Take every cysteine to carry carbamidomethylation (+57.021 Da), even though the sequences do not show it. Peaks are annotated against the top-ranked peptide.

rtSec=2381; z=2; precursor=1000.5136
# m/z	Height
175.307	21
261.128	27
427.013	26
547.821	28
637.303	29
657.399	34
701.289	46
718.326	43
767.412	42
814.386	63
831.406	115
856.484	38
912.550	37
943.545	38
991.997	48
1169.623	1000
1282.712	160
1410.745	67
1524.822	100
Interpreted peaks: 261.128 [b2+], 657.399 [y6+], 701.289 [b7-NH3+], 718.326 [b7+], 814.386 [b8-NH3+], 831.406 [b8+], 856.484 [y9+], 943.545 [y10+], 991.997 [parent-NH3++], 1169.623 [y12+], 1282.712 [y13+], 1410.745 [y14+], 1524.822 [y15+]
Leading candidate: M[Oxidation]LSGANQLPESGAAGNVVIR
Certainty: 0.90
PTMs: oxidation on M1 | Calculated mass: 1999.0157 Da | Precursor error: -1.5 ppm | Bond coverage: 8 of 19 | Precursor neutral mass: 1999.013 Da | Order not fixed by the main ion series: M1-L2, S3-A5, P9-E10, G12-A14, G15-R20

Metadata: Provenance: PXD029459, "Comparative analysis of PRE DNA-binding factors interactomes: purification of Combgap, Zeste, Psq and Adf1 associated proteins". Source organism: Drosophila melanogaster. Conditions of this sample: strain: S2 cells; material: nuclear extract; extract: immunoprecipitation eluate. The protein sample was treated with trypsin for digestion. The experiment used Orbitrap Fusion Lumos as its mass spectrometer.